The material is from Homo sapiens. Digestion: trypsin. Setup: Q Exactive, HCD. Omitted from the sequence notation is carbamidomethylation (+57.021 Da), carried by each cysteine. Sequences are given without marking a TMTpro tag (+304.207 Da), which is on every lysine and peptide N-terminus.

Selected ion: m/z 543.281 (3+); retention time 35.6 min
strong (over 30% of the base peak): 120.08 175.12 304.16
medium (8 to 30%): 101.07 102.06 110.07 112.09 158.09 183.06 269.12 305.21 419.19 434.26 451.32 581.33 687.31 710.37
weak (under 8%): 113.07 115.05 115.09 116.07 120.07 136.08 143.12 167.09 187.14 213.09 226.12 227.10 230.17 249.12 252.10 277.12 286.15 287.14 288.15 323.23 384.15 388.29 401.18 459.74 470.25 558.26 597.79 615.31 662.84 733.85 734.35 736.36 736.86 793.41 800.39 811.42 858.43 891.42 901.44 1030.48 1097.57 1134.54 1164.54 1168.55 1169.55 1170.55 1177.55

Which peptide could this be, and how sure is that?
EFETIERDER (confidence 0.99)

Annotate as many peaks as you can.
immonium E at 102.06, immonium R-NH3 at 112.09, immonium F at 120.08, y1-NH3 at 158.09, y1 at 175.12, int FE-CO at 249.12, int FE at 277.12, y2-H2O at 286.15, y2-NH3 at 287.14, y4^2 at 288.15, y2 at 304.16, intact tag at 305.21, y3-H2O at 401.18, y3 at 419.19, b1 at 434.26, y7^2 at 459.74, y4-NH3 at 558.26, b2 at 581.33, y9^2 at 597.79, b8^2 at 662.84, y5-NH3 at 687.31, b3 at 710.37, b4-H2O at 793.41, y6-NH3 at 800.39, b4 at 811.42, y7-NH3 at 901.44, y8-NH3 at 1030.48, y9-NH3 at 1177.55